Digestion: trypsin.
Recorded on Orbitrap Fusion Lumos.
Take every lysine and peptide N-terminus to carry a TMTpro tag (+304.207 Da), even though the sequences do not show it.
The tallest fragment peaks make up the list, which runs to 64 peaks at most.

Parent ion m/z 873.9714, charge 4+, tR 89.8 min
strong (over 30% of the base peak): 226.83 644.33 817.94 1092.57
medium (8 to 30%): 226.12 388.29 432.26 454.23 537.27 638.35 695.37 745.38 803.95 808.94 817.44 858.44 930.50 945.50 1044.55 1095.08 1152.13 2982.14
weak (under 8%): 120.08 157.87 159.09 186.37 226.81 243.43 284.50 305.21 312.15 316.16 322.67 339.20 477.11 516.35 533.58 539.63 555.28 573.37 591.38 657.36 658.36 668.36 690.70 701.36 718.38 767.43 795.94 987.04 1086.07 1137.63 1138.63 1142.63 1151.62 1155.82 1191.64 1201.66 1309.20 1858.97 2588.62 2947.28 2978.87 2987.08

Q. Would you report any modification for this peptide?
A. No, nothing to report.

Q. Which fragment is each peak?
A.
432.26: y4
644.33: y6
322.67: y6^2+
745.38: y7
945.50: y9
1092.57: y10
1191.64: y11
817.44: y15^2+
1858.97: y17
638.35: b3
695.37: b4
858.44: b5
817.94: b9^2+
930.50: b11^2+
987.04: b12^2+
1044.55: b13^2+
1095.08: b14^2+
1151.62: b15^2+
1137.63: y18-NH3^2+
808.94: b9-H2O^2+
1086.07: b14-H2O^2+
1142.63: b15-H2O^2+
1309.20: b18-H2O^2+
226.12: int(PQ)
339.20: int(PQI)
454.23: int(PQID)
555.28: int(PQIDT)
668.36: int(PQIDTL)
120.08: immonium F
159.09: immonium W
305.21: tag ion
1152.13: b15^2+ isotope

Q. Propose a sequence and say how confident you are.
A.
1) AFDGYWGTKPQIDTLVFSITPDASVR [high, 99%]

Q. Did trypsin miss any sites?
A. Missed cleavages: none.

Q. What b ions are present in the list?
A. b3, b4, b5, b9, b11, b12, b13, b14 and b15.

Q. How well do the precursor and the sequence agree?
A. Since the calculated m/z is 873.9719, the error works out to -0.6 ppm.

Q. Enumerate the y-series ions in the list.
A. y4, y6, y7, y9, y10, y11, y15 and y17.